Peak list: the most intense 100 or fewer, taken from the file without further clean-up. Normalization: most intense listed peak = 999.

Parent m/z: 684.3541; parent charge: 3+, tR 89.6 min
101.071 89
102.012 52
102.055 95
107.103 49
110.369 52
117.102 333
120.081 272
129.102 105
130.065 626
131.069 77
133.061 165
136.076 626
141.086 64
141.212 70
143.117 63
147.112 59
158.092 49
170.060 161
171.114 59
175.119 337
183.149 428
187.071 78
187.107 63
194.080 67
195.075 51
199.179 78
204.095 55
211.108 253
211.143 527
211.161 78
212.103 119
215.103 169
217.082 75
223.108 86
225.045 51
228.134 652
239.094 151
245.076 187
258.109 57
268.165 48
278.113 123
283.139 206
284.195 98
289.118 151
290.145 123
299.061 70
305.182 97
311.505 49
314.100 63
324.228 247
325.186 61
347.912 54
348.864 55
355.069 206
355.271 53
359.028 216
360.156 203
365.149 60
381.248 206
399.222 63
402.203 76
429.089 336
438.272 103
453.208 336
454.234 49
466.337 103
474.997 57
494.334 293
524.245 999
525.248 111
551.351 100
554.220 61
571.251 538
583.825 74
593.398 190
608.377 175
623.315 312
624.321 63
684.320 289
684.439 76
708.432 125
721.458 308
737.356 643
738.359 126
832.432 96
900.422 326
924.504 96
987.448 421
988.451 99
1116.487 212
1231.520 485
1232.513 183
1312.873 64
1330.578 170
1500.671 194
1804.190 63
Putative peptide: VQPIIGLVDESYNVAYDR
Conf.: 0.99
Chemical formula: C92H143N23O30
Theoretical neutral mass: 2050.0371 Da
Precursor mass error: +1.6 ppm
Backbone bonds with an ion: 16 of 17
Precursor neutral mass: 2050.040 Da
Peak identities: 101.07 is imm. Q, 102.06 is imm. E, 136.08 is imm. Y, 143.12 is internal IG-CO, 158.09 is y1-NH3, 171.11 is internal IG, 175.12 is y1, 183.15 is internal PI-CO, 187.11 is internal VD-CO, 211.11 is b2-NH3, 211.14 is internal PI, 215.10 is internal VD, 217.08 is internal ES, 228.13 is b2, 245.08 is internal DE, 278.11 is internal YN, 284.20 is internal IIG, 290.15 is y2, 324.23 is internal PII, 325.19 is b3, 381.25 is internal PIIG, 438.27 is b4, 453.21 is y3, 494.33 is internal PIIGL, 524.25 is y4, 525.25 is y4 isotope, 551.35 is b5, 593.40 is internal PIIGLV, 608.38 is b6, 623.32 is y5, 624.32 is y5 isotope, 721.46 is b7, 737.36 is y6, 738.36 is y6 isotope, 900.42 is y7, 987.45 is y8, 988.45 is y8 isotope, 1116.49 is y9, 1231.52 is y10, 1232.51 is y10 isotope, 1330.58 is y11, 1500.67 is y13

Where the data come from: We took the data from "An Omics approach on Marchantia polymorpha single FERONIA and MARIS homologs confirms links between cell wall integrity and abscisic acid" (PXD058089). The sample material stems from Marchantia polymorpha. Recorded for this sample: run type: fraction series; material: thallus with rhizoids; pooled conditions: Tak-1, Tak-2, Mpfer-1, Mpmri-1; extract: strong cation exchange fractionation; fraction: SCX fraction 5. Enzyme used for proteolysis: trypsin. Instrument: Q Exactive Plus (fragmentation by HCD).